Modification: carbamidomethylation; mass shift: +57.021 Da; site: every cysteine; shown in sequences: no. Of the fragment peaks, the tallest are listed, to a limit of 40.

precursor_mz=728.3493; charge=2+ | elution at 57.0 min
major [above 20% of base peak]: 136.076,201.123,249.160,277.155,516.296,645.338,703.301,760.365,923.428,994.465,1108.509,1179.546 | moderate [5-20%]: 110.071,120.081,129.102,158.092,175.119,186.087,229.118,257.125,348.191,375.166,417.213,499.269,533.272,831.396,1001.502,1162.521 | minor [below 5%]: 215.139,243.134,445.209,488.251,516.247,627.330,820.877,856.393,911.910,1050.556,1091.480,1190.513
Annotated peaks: 175.119 [y1 +R]; 516.296 [y4 +PLM]; 645.338 [y5 +E]; 760.365 [y6 +D]; 923.428 [y7 +Y]; 994.465 [y8 +A]; 1108.509 [y9 +N]; 1179.546 [y10 +A]; 277.155 [b2 +YI]; 348.191 [b3 +A]; 533.272 [b5 +NA]; 158.092 [y1-NH3]; 499.269 [y4-NH3]; 627.330 [y5-H2O]; 1091.480 [y9-NH3]; 1162.521 [y10-NH3]; 445.209 [b4-NH3]; 516.247 [b5-NH3]; 249.160 [a2]; 186.087 [AN internal]; 257.125 [ANA internal]; 136.076 [imm. Y]
Sequence: YIANAYDEPLMR
Est. probability: 99%
Modified residues: none
Molecular formula: C65H98N16O20S
Calculated mass: 1454.6864 Da
Precursor error: -1.6 ppm

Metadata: The protease used was trypsin. Acquisition: HCD on Orbitrap Exploris 480.